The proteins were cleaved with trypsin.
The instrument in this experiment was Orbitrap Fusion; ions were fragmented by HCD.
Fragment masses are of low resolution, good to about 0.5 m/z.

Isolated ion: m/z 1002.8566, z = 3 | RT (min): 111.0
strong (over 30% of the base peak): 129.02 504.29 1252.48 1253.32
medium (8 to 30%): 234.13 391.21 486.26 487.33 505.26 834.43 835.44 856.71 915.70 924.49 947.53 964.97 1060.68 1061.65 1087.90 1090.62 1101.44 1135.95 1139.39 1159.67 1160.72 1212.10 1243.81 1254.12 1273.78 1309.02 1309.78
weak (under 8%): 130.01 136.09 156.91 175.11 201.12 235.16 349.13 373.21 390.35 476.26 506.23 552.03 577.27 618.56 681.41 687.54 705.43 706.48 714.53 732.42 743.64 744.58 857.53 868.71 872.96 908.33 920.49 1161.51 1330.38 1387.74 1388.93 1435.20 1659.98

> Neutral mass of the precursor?
The value is 3005.548 Da, the product of (m/z − 1.00728) and 3.

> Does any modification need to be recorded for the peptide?
No, nothing to report.

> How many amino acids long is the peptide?
The peptide is 25 residues long.

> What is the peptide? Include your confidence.
DFKLPEYDLNIEEQLVLIEKDIDSK
Probability: 99%

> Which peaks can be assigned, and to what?
y2 +SK at 234.13, y3 +D at 349.13, y3++ at 175.11, y5 +DI at 577.27, y6 +K at 705.43, y7 +E at 834.43, y8 +I at 947.53, y9 +L at 1060.68, y10 +V at 1159.67, y19++ at 1139.39, y21++ +PE at 1252.48, y22++ +L at 1309.02, y22+++ at 872.96, b3 +DFK at 391.21, b4 +L at 504.29, b15++ at 924.49, y1-H2O at 129.02, b3-H2O at 373.21, b4-H2O at 486.26, a4 at 476.26, b15-H2O++ or y23+++ at 915.70, b16-H2O++ or y24+++ at 964.97, Imm-Y at 136.09, y9 isotope at 1061.65, y10 isotope at 1160.72

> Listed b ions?
b3, b4 and b15.

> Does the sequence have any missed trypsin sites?
No cut occurred after K3 and K20, so the count is 2.